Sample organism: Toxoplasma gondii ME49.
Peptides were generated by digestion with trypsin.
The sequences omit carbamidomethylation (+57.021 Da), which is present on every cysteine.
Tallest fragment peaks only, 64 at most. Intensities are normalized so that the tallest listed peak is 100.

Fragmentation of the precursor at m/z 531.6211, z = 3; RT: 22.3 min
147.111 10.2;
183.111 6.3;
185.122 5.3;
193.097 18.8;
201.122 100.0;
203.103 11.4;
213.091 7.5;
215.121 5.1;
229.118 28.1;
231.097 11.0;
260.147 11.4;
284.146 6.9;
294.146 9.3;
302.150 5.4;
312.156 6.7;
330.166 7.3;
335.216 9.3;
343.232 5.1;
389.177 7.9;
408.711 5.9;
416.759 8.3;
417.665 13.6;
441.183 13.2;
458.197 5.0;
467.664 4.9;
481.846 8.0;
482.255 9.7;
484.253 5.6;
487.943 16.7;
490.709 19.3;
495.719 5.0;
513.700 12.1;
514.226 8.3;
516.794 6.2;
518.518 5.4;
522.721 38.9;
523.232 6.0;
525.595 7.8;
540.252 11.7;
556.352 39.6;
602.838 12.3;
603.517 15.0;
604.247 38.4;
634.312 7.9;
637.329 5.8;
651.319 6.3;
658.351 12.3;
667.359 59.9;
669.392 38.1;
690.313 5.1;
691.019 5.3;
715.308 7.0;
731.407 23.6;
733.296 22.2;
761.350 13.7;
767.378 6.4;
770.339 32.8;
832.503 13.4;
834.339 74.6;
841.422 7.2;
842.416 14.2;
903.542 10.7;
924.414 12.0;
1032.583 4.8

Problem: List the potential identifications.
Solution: MKETAEAYIGRPVK [99%]

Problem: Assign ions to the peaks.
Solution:
y1: 147.111
y3: 343.232
y5: 556.352
y7: 832.503
y7^2: 416.759
y8: 903.542
y9: 1032.583
y9^2: 516.794
y11^2: 602.838
y12^2: 667.359
y13^2: 731.407
y13^3: 487.943
b6: 690.313
b7: 761.350
b8: 924.414
y12-H2O^2: 658.351